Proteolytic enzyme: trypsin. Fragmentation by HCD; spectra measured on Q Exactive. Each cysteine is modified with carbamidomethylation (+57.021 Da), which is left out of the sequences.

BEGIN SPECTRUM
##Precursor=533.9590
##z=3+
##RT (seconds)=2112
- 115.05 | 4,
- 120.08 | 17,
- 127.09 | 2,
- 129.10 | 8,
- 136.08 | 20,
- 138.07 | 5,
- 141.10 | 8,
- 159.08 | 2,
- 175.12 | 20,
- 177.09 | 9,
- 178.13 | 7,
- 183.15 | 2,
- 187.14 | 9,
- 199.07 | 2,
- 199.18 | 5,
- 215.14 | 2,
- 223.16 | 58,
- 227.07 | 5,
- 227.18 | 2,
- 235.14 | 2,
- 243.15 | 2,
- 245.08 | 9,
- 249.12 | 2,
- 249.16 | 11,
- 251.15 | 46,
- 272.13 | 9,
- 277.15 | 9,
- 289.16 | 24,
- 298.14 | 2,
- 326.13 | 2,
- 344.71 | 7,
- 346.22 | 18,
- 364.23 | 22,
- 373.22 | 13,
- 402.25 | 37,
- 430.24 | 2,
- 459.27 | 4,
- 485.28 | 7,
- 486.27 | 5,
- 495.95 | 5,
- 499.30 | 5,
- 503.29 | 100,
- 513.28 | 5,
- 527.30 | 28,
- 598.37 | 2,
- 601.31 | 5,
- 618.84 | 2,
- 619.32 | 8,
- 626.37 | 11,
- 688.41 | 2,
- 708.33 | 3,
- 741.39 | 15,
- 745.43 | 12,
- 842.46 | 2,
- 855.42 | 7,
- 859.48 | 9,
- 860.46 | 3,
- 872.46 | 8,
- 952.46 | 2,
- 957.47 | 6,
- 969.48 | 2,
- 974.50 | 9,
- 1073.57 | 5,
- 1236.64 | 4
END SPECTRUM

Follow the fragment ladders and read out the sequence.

The neutral mass of the precursor (m/z 533.9590, 3+) is 1598.855 Da.

Stepping through the y ions from the C-terminus, beginning from water plus a proton (19.018):
y1 175.12: +156.10 = R
y2 289.16: +114.04 = N
y3 402.25: +113.09 = L/I
y4 503.29: +101.04 = T
y ion 745.43: +242.14 = possibly E + L/I, or K + N
y ion 859.48: +114.05 = N
y ion 974.50: +115.02 = D
y ion 1073.57: +99.07 = V
y ion 1236.64: +163.07 = Y
Delta (MH+ - last y): 363.22 = an unassigned stretch

Reading from the N-terminal end, the b series starts at a proton (1.007):
b2 251.15: +250.14 = possibly H + L/I
b3 364.23: +113.08 = L/I
b4 527.30: +163.07 = Y
b5 626.37: +99.07 = V
b6 741.39: +115.02 = D

These steps get as far as (250.14 Da)LYVDN(242.14 Da)TLNR, leaving the gaps open. L stands for leucine or isoleucine, which have the same mass.

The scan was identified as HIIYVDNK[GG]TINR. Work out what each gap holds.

250.14 = HI (calculated 250.143)
242.14 = K[GG] (calculated 242.138)
Peptide mass: 1598.853 Da (calculated).

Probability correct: 99%
Interpreted peaks:
136.08	Y immonium
175.12	y1
187.14	internal TI-CO
199.18	internal II-CO
215.14	internal TI
223.16	a2
227.18	internal II
243.15	y4-H2O^2
249.16	internal IY-CO
251.15	b2
272.13	y2-NH3
277.15	internal IY
289.16	y2
346.22	b3-H2O
364.23	b3
373.22	y5^2
402.25	y3
430.24	y6^2
485.28	y4-H2O
486.27	y4-NH3
499.30	a4
503.29	y4
527.30	b4
598.37	a5
626.37	b5
741.39	b6
745.43	y5
842.46	y6-NH3
859.48	y6
957.47	y7-NH3
974.50	y7
1073.57	y8
1236.64	y9